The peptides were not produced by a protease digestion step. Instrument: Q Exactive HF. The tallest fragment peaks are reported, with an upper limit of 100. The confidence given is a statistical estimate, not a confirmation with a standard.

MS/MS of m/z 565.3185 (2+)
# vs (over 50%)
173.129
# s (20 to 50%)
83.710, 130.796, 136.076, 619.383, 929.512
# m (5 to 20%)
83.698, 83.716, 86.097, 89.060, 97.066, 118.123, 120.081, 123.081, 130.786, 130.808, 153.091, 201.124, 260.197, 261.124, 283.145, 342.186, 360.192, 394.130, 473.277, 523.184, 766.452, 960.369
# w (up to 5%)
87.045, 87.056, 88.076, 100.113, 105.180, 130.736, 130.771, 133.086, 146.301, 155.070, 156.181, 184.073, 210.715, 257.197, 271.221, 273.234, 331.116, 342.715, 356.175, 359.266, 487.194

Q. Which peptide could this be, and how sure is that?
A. SIYFPYVLK
Reliability: 0.99

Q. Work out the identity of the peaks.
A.
260.197: y2+
359.266: y3+
619.383: y5+
766.452: y6+
929.512: y7+
201.124: b2+
173.129: a2+
261.124: int PY
360.192: int PYV
473.277: int PYVL
86.097: immonium L/I
120.081: immonium F
136.076: immonium Y

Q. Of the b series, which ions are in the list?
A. b2.

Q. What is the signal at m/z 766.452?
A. At m/z 766.452 the ion is y6+, which denotes the last 6 residues (FPYVLK), charge 1+.

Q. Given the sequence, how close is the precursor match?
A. By calculation the m/z is 565.3182, which means an error of +0.5 ppm.